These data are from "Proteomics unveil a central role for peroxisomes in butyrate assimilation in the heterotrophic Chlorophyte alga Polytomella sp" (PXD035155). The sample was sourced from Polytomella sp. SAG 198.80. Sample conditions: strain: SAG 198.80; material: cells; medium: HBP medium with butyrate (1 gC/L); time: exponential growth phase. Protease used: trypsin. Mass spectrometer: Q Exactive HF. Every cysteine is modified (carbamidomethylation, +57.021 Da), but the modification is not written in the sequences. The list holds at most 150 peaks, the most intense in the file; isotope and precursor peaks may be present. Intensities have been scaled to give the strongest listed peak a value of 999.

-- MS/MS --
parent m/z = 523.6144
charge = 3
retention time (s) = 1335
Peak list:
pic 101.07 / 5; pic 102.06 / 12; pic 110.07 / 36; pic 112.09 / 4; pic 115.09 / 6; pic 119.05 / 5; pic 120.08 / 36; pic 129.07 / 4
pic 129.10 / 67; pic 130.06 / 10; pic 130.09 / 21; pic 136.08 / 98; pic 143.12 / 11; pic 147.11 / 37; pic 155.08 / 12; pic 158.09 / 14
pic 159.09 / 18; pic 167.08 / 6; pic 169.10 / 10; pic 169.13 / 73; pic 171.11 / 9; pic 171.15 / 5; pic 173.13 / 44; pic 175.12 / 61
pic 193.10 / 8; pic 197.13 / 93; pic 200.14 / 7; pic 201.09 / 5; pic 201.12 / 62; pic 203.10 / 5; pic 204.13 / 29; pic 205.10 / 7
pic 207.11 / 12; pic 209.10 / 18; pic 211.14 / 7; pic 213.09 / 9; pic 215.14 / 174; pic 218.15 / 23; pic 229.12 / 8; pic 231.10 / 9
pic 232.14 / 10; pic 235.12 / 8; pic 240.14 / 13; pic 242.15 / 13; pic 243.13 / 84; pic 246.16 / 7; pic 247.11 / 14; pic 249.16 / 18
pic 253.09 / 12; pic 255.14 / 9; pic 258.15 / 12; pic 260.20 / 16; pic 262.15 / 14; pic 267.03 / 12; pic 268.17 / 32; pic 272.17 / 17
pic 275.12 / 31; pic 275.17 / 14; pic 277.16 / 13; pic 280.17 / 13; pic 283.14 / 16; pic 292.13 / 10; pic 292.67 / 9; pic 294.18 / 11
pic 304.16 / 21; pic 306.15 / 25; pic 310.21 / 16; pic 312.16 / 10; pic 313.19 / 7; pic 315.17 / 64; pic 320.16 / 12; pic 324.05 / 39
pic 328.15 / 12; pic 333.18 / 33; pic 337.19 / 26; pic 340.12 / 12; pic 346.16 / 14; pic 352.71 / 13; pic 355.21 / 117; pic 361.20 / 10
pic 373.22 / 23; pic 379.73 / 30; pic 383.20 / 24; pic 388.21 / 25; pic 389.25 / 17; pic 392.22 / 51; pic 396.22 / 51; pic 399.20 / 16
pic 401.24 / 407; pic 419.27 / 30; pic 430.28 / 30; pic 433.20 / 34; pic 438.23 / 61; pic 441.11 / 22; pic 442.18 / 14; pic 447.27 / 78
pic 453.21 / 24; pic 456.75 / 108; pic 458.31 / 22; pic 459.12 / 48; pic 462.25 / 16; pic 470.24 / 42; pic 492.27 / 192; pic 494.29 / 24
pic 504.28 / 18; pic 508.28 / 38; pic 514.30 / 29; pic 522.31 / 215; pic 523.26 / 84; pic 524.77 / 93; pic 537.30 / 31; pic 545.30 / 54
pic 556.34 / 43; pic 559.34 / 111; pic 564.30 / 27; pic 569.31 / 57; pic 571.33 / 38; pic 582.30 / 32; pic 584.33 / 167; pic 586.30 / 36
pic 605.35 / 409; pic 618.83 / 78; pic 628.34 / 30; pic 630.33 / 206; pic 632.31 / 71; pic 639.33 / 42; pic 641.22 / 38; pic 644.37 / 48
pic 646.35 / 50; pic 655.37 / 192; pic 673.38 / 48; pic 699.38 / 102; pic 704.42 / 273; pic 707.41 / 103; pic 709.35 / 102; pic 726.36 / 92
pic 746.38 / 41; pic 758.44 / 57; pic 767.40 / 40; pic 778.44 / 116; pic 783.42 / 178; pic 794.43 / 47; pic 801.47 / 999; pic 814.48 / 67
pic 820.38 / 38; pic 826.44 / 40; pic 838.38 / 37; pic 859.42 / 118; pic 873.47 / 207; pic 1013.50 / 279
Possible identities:
1) LQ[Deamidated]SLITEHTDAIAR (near certain, 98%)
Modified residues: deamidation on Q2
Mass error: +0.5 ppm
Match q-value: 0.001
Source protein: methylmalonate-semialdehyde dehydrogenase (CoA acylating) (PPAR00522_LOCUS416, A0A7S0UIT6)
Protein positions: 110-123
Interpreted peaks: [(102.06, "imm E"), (110.07, "imm H"), (112.09, "imm R-NH3"), (158.09, "y1-NH3+"), (175.12, "y1+"), (215.14, "a2+"), (243.13, "b2+"), (246.16, "y2+"), (312.16, "b3-H2O+"), (315.17, "y6-NH3++"), (383.20, "y7-H2O++"), (392.22, "y7++"), (430.28, "y4+"), (462.25, "b8++"), (545.30, "y5+"), (556.34, "b5+"), (628.34, "y6-H2O+"), (646.35, "y6+"), (783.42, "y7+"), (1013.50, "y9+")]